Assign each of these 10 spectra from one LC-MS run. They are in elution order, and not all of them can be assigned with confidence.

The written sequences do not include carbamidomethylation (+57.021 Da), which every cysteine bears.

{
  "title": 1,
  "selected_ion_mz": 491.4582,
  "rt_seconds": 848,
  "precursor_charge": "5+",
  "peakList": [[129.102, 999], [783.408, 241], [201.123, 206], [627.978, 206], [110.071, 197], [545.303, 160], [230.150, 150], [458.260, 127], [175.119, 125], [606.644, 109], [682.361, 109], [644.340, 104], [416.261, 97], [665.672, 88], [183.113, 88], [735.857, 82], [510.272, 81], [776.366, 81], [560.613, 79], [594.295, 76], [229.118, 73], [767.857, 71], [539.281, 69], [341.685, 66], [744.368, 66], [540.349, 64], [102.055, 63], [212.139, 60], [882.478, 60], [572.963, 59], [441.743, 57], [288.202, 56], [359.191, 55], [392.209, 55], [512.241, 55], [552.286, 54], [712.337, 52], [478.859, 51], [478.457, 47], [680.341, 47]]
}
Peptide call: TKEVITTKQEQM[+15.9949]HVTHEQIR as its M+1 isotope (confidence 98%)
Residues the ladder does not order: T1-K2, E10-M12
Annotated peaks: 102.055 is imm E, 110.071 is imm H, 175.119 is y1, 183.113 is internal-VT-H2O, 201.123 is internal-VT, 212.139 is b2-H2O, 229.118 is internal-EV, 230.150 is b2, 288.202 is y2, 341.685 is y5++, 359.191 is b3, 392.209 is y6++, 416.261 is y3, 441.743 is y7++, 458.260 is b4, 478.457 is precursor-CH4SO^5, 510.272 is y8++, 545.303 is y4, 560.613 is y13+++, 594.295 is y14+++, 627.978 is y15+++, 665.672 is y16+++, 680.341 is y11-CH4SO++, 682.361 is y5, 712.337 is y11++, 744.368 is y12-CH4SO++, 767.857 is y12-NH3++, 776.366 is y12++, 783.408 is y6, 882.478 is y7

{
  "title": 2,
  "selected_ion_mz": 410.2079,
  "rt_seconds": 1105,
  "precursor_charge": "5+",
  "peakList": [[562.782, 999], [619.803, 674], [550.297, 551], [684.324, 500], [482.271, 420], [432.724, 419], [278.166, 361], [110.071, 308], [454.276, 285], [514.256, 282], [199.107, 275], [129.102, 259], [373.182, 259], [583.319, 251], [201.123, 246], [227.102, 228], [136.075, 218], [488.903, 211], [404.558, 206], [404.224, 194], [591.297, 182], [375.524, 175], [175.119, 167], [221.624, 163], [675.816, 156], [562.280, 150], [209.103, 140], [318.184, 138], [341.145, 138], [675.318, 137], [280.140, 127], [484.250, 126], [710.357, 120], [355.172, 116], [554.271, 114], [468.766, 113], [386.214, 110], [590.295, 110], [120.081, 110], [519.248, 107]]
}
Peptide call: TDRPLPENPYHSRPRPD (confidence 99%)
Residues the ladder does not order: T1-R3, P4-L5, H11-R13, R15-D17
Annotated peaks: 110.071 is imm H, 136.075 is imm Y, 199.107 is internal-PE-CO, 227.102 is internal-PE, 341.145 is internal-PEN, 355.172 is b3-H2O, 373.182 is b3, 375.524 is y9+++, 432.724 is y7++, 482.271 is internal-DRPL, 484.250 is y4, 488.903 is y12+++, 514.256 is y8++, 554.271 is b14+++, 562.782 is y9++, 583.319 is b5, 619.803 is y10++, 675.318 is y11-H2O++, 675.816 is y11-NH3++, 684.324 is y11++, 710.357 is y6-NH3

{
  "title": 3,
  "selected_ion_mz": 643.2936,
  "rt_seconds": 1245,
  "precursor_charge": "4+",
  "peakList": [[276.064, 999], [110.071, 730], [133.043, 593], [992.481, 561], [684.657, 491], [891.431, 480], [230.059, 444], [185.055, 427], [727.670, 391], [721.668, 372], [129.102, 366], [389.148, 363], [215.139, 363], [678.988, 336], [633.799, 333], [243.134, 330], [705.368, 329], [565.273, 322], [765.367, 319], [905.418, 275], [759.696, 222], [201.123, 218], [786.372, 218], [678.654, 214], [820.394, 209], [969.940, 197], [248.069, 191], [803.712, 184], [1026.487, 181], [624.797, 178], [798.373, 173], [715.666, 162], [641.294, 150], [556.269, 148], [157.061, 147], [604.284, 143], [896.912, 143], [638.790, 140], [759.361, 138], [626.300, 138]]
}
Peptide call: CDLELETNGRDHHTADLCREK as its M+1 isotope (confidence 99%)
Residues the ladder does not order: T7-D11, L17-K21
Annotated peaks: 110.071 is imm H, 129.102 is y1-H2O, 133.043 is a1, 215.139 is internal-LE-CO, 243.134 is internal-LE, 248.069 is a2, 276.064 is b2, 389.148 is b3, 556.269 is y9-H2O++, 565.273 is y9++, 624.797 is y10-H2O++, 633.799 is y10++, 638.790 is precursor-NH3++++, 684.657 is y17+++, 705.368 is y5, 727.670 is y18+++, 765.367 is y19+++, 803.712 is y20+++, 820.394 is y6, 891.431 is y7, 896.912 is y15-NH3++, 905.418 is y15++, 969.940 is y16++, 992.481 is y8, 1026.487 is y17++

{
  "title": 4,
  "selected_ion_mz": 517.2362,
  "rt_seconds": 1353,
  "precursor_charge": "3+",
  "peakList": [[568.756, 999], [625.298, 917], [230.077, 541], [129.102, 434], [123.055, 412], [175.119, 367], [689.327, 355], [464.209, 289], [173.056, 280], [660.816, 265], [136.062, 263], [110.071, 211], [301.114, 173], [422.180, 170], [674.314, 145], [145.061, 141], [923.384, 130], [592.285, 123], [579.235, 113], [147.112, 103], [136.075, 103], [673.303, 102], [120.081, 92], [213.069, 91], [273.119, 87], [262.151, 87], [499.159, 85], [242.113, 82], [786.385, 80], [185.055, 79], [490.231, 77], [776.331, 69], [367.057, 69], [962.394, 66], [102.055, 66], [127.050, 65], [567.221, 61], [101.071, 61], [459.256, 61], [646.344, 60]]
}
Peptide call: DGGALGRGPW[+3.9949]DSSDR (confidence 85%)
Residues the ladder does not order: D1-G2, G6-R7, G8-W10, S12-D14
Annotated peaks: 145.061 is a2, 173.056 is b2, 175.119 is y1, 230.077 is b3, 273.119 is y2-NH3, 301.114 is b4, 464.209 is y4, 568.756 is y10++, 579.235 is y5, 625.298 is y11++, 660.816 is y12++, 689.327 is y13++, 923.384 is y8

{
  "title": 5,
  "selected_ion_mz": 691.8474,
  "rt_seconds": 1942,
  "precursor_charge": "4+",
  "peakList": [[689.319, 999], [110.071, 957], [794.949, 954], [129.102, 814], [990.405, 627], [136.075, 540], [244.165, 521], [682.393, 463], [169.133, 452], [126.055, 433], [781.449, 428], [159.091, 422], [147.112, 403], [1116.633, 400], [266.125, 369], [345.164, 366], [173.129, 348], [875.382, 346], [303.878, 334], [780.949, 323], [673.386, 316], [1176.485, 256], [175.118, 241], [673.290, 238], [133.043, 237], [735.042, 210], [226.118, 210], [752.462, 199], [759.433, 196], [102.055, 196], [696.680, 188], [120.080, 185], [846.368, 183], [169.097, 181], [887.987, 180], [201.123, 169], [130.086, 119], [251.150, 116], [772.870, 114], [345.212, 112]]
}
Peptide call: RPRPGVSKDGLLSPGAWN[+0.9840]GEPSGEGSR (confidence 90%)
Residues the ladder does not order: R1-S13, P14-G15, G19-E20, P21-S26
Annotated peaks: 102.055 is imm E, 159.091 is imm W, 175.118 is y1, 226.118 is internal-PGA, 345.164 is y7++, 673.386 is b13-H2O++, 682.393 is b13++, 689.319 is y7, 759.433 is b15++, 794.949 is b16++, 875.382 is y9, 887.987 is b17++, 990.405 is y10, 1176.485 is y11

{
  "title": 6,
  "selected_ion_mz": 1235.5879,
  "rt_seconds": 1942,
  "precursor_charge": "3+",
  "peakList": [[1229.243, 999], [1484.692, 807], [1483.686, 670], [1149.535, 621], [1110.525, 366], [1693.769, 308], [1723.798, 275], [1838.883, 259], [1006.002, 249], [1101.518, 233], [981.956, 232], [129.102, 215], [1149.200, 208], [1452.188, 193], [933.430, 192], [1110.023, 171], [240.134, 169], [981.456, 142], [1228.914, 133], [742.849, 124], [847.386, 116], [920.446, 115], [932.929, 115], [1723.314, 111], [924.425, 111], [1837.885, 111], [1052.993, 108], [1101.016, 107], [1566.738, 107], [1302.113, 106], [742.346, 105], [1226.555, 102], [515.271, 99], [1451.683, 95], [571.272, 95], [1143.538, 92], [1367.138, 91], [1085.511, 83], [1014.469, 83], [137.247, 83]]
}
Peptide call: EKPTDTEGLEGSPEKHEPSAVPATEAGEGQQPWGR as its M+3 isotope (confidence 60%)
Annotated peaks: 240.134 is b2-H2O, 515.271 is y4, 571.272 is b5, 742.346 is y14++, 742.849 is y14++ isotope, 932.929 is b17++, 933.430 is b17++ isotope, 981.456 is b18++, 981.956 is b18++ isotope, 1014.469 is y9, 1085.511 is y10, 1101.016 is b21-H2O++, 1101.518 is b21-NH3++, 1110.023 is b21++, 1110.525 is b21++ isotope, 1149.535 is b22-H2O++, 1226.555 is b12-H2O, 1228.914 is precursor-NH3+++, 1229.243 is precursor-NH3+++ isotope, 1483.686 is y14, 1484.692 is y14 isotope, 1723.798 is y17-NH3, 1837.885 is y18, 1838.883 is y18 isotope

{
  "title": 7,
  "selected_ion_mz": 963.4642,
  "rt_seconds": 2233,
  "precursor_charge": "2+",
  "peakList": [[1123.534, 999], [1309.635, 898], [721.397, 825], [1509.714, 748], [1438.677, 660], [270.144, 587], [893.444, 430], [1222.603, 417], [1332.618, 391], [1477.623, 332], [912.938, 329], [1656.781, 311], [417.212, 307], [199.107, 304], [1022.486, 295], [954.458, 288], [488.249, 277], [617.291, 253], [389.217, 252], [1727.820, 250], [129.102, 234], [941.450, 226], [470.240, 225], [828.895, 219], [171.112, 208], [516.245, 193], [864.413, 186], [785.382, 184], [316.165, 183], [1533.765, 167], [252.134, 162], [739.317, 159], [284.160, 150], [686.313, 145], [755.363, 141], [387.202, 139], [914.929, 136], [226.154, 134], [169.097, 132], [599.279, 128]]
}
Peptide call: TPAFAESVTEGDVRW[+3.9949]EK (confidence 85%)
Residues the ladder does not order: G11-D12, V13-K17
Annotated peaks: 129.102 is y1-H2O, 169.097 is internal-PA, 171.112 is a2, 199.107 is b2, 252.134 is b3-H2O, 270.144 is b3, 316.165 is internal-PAF, 387.202 is internal-PAFA, 389.217 is a4, 417.212 is b4, 470.240 is b5-H2O, 488.249 is b5, 516.245 is internal-PAFAE, 599.279 is b6-H2O, 617.291 is b6, 686.313 is b7-H2O, 721.397 is y5, 755.363 is y13++, 785.382 is b8-H2O, 828.895 is y14++, 864.413 is y15++, 893.444 is y7, 912.938 is y16++, 954.458 is precursor-H2O++, 1022.486 is y8, 1123.534 is y9, 1222.603 is y10, 1309.635 is y11, 1438.677 is y12, 1509.714 is y13, 1656.781 is y14, 1727.820 is y15

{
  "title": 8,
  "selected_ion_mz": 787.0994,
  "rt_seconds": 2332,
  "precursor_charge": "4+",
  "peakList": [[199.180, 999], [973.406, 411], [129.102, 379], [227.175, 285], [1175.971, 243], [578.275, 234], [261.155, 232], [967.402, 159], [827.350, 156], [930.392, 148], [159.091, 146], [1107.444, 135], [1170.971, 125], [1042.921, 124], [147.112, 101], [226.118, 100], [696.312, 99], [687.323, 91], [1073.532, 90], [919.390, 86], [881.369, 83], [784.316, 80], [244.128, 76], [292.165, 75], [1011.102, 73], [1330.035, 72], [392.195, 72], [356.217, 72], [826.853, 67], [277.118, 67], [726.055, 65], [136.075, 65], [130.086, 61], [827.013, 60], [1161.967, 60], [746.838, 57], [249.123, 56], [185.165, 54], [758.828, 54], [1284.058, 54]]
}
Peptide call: LIEFYKHESCGQCTPCREGVDWMNK as its M+1 isotope (confidence 99%)
Residues the ladder does not order: S9-C10, G11-T14, P15-D21
Annotated peaks: 129.102 is y1-H2O, 130.086 is y1-NH3, 136.075 is imm Y, 147.112 is y1, 159.091 is imm W, 199.180 is a2, 227.175 is b2, 244.128 is y2-NH3, 249.123 is internal-EF-CO, 261.155 is y2, 277.118 is internal-EF, 292.165 is internal-YK, 356.217 is b3, 392.195 is y3, 578.275 is y4, 696.312 is y11++, 784.316 is y19+++, 827.013 is y20+++, 827.350 is y20+++ isotope, 881.369 is y21+++, 919.390 is y15++, 930.392 is y22+++, 973.406 is y23+++, 1011.102 is y24+++, 1042.921 is y17++, 1107.444 is y18++, 1175.971 is y19++, 1284.058 is b21++

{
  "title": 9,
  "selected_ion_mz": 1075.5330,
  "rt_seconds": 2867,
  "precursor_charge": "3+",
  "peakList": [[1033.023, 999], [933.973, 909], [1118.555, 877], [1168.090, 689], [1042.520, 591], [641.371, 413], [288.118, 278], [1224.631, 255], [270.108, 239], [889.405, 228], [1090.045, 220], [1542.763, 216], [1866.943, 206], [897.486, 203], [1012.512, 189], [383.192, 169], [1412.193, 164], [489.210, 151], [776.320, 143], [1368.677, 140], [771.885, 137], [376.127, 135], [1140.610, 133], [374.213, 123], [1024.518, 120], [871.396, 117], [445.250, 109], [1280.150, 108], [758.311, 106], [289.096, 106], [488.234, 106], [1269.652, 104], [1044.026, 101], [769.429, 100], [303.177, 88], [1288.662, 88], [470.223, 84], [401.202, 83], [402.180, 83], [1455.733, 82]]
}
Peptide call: DATLSCQIVGNPTPQVSWEKDQQPVAAGAR as its M+1 isotope (confidence 99%)
Residues the ladder does not order: D1-T3, P12-T13, P14-V16, P24-V25, G28-R30
Annotated peaks: 270.108 is b3-H2O, 288.118 is b3, 289.096 is internal-CQ, 303.177 is y3, 374.213 is y4, 376.127 is internal-SCQ, 383.192 is b4-H2O, 401.202 is b4, 402.180 is internal-CQI, 445.250 is y5, 470.223 is b5-H2O, 488.234 is b5, 489.210 is internal-LSCQ, 641.371 is y7, 758.311 is b7-H2O, 769.429 is y8, 771.885 is y14++, 776.320 is b7, 871.396 is b8-H2O, 889.405 is b8, 897.486 is y9, 933.973 is y17++, 1012.512 is y10, 1024.518 is y19-NH3++, 1033.023 is y19++, 1090.045 is y20++, 1118.555 is y21++, 1140.610 is y11, 1168.090 is y22++, 1224.631 is y23++, 1269.652 is y12, 1280.150 is y24-NH3++, 1288.662 is y24++, 1368.677 is y25++, 1412.193 is y26++, 1455.733 is y13, 1542.763 is y14, 1866.943 is y17

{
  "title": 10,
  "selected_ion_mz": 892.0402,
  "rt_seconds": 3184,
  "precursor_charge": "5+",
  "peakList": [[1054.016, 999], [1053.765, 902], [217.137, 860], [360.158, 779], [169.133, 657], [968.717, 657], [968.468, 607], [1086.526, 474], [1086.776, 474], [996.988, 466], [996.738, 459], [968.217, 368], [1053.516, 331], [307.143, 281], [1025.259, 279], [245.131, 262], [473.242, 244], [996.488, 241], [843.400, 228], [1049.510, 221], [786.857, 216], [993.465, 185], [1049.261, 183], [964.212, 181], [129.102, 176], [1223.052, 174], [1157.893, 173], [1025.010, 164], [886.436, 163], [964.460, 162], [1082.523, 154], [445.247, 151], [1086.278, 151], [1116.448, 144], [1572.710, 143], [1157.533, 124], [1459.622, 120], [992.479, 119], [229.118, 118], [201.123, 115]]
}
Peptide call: IMDLLGDQVKLNHPVTHVDQSSDNIIIETLNHEHYECK as its M+1 isotope (confidence 90%)
Residues the ladder does not order: I1-M2, L5-Q8, V9-H13, P14-V18, D19-I25, E28-L30, N31-E36, C37-K38
Annotated peaks: 129.102 is y1-H2O, 217.137 is a2, 245.131 is b2, 307.143 is y2, 360.158 is b3, 445.247 is a4, 473.242 is b4, 786.857 is y12++, 843.400 is y13++, 886.436 is b8, 968.468 is b9-NH3, 993.465 is y25+++, 1116.448 is y8, 1223.052 is y20++, 1459.622 is y11, 1572.710 is y12

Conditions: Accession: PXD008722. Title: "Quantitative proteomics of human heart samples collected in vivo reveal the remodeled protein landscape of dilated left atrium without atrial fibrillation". The analysed material came from Homo sapiens. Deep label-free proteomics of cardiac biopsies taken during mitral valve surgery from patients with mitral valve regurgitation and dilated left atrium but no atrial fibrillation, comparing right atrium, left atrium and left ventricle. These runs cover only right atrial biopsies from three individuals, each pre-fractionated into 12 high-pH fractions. Recorded for this sample: material: right atrium biopsy; clinical group: mitral valve regurgitation; fraction: 3. Digestion was done with trypsin. MS/MS on Q Exactive, fragmentation by HCD.